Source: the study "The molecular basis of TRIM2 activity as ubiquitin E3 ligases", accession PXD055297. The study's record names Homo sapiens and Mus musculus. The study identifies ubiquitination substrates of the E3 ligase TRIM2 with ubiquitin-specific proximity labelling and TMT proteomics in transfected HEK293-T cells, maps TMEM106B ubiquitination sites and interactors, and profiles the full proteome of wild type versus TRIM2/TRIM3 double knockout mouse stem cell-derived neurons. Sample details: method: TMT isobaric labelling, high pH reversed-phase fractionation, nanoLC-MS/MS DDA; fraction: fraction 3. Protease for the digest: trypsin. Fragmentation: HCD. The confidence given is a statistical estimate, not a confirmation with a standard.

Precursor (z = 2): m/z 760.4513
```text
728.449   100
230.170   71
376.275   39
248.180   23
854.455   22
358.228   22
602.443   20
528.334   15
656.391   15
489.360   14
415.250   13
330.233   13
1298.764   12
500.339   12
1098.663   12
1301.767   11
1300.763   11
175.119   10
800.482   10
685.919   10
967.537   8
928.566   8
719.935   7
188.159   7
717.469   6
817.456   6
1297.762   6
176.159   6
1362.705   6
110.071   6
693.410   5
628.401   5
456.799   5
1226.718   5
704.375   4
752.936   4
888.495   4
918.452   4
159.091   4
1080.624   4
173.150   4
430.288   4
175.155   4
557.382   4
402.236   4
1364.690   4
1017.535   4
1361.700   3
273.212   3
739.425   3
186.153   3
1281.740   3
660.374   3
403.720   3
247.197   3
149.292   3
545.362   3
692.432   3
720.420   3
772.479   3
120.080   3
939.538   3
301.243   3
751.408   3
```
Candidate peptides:
1. [+229.1629]-QGLQM[+15.9949]DILK[+229.1629] [99%]
PTMs: a TMT 6/10/11-plex tag on the N-terminus, oxidation on M5 and a TMT 6/10/11-plex tag on K9
Elemental formula: C61[13C]8H120N14[15N]2O19S
Monoisotopic mass: 1518.8845 Da
Stretches of unproven order: none
Fragment matches: tag ion = 230.170, a1 = 330.233, b1 = 358.228, y1 = 376.275, b2 = 415.250, y2 = 489.360, a3 = 500.339, b3 = 528.334, y3 = 602.443, a4 = 628.401, b4 = 656.391, y4 = 717.469, precursor-CH4SO^2 = 728.449, b5-CH4SO = 739.425, b6-CH4SO = 854.455, b6 = 918.452, y6-CH4SO = 928.566, b7-CH4SO = 967.537, b8-CH4SO = 1080.624, y8-CH4SO = 1098.663